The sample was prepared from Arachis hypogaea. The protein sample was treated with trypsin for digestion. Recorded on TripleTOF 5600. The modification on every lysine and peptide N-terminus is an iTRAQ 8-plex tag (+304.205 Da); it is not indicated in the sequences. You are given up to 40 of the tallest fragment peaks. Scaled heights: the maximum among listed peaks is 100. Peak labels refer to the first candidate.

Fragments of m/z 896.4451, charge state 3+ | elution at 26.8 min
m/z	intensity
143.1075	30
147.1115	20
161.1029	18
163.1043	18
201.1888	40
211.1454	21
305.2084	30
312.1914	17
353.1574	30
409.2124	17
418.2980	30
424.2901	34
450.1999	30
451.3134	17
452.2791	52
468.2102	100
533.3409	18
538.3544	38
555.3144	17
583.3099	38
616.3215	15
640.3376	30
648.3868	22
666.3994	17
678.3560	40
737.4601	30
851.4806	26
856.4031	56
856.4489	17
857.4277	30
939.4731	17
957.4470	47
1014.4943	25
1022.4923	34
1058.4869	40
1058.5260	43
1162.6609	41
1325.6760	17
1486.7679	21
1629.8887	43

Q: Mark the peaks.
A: 856.4031 [b5], 452.2791 [b1], 957.4470 [b6], 1058.5260 [b7], 1629.8887 [y13], 1162.6609 [y8], 538.3544 [y2], 583.3099 [b2], 424.2901 [a1], 737.4601 [y4], 305.2084 [intact tag], 640.3376 [b3], 857.4277 [y14-NH3^2], 851.4806 [y5], 648.3868 [y3-H2O], 666.3994 [y3], 939.4731 [b6-H2O], 312.1914 [int(PLT)], 451.3134 [y1], 555.3144 [a2]

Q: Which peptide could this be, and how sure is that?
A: FMGTDTTPPGTDPLTNAQSK
Match confidence: confident, 99%

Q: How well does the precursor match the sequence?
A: The computed m/z is 896.4651; the error is therefore -22.3 ppm.

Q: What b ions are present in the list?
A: b1, b2, b3, b5, b6 and b7.

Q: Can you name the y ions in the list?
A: y1, y2, y3, y4, y5, y8 and y13.

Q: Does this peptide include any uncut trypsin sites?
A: No missed sites.